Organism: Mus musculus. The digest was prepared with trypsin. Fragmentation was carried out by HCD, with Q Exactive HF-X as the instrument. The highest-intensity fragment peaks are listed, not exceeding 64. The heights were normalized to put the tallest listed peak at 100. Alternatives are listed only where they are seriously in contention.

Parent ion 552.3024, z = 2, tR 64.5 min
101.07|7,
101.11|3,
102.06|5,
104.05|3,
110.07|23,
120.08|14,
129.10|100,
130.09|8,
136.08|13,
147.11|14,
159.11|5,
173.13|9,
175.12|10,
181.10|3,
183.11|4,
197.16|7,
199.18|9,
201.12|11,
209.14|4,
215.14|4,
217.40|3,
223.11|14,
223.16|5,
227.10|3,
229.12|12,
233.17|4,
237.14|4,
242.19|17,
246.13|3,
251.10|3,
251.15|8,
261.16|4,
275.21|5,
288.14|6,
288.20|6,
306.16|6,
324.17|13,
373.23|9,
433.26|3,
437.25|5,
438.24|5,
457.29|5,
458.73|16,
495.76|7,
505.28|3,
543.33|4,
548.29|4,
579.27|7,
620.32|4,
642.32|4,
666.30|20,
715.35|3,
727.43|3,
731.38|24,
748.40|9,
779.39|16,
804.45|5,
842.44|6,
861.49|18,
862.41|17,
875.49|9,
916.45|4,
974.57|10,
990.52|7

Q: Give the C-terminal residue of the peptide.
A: Lysine, symbol K.

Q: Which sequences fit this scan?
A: LKMPEMNIK - confident

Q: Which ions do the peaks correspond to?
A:
m/z 101.11: imm(K)
m/z 102.06: imm(E)
m/z 104.05: imm(M)
m/z 129.10: y1-H2O
m/z 130.09: y1-NH3
m/z 147.11: y1
m/z 242.19: b2
m/z 373.23: b3
m/z 495.76: y8++
m/z 505.28: y4
m/z 731.38: y6
m/z 862.41: y7
m/z 990.52: y8

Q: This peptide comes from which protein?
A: AHNAK nucleoprotein (Ahnak, E9Q616), residues 933 to 941.

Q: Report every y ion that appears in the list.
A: y1, y4, y6, y7 and y8.

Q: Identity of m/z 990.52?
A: Peak at m/z 990.52, assigned y8: the last 8 residues (KMPEMNIK), charge 1+.

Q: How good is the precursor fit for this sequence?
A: The calculated m/z is 552.3012, so the error is +2.1 ppm.